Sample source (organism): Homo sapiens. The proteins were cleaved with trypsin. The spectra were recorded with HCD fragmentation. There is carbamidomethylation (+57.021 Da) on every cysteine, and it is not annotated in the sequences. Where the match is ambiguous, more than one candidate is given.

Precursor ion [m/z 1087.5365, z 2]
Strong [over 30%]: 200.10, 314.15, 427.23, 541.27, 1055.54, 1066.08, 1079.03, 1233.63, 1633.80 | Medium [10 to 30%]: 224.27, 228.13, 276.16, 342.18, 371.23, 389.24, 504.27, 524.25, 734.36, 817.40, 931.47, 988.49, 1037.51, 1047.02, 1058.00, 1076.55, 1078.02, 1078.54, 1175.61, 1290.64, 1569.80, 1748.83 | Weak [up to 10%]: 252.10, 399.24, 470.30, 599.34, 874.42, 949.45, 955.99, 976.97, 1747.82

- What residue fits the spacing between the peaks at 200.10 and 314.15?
  Observed 114.05, residue mass 114.04, matched to asparagine (N).

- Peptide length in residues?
  The peptide is 19 residues long.

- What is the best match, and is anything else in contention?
  AQNLNPM[+15.9949]VDVKVDTEDIEK
Match confidence: high
Competing matches: nothing close

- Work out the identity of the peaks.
  200.10 → b2
228.13 → internal NL
276.16 → y2
314.15 → b3
342.18 → internal NLN
371.23 → y3-H2O
389.24 → y3
399.24 → a4
427.23 → b4
504.27 → y4
524.25 → b5-NH3
541.27 → b5
734.36 → y6
817.40 → y14^2
874.42 → y15^2
1055.54 → parent-CH4SO^2
1076.55 → y9
1079.03 → parent-NH3^2
1175.61 → y10
1290.64 → y11
1569.80 → y14-CH4SO
1633.80 → y14

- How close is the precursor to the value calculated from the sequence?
  The computed m/z is 1087.5359; the error is therefore +0.5 ppm.

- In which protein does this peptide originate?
  SUMO-activating enzyme subunit 1 (SAE1, Q9UBE0), residues 99 to 117.

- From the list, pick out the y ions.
  y2, y3, y4, y6, y9, y10, y11, y14 and y15.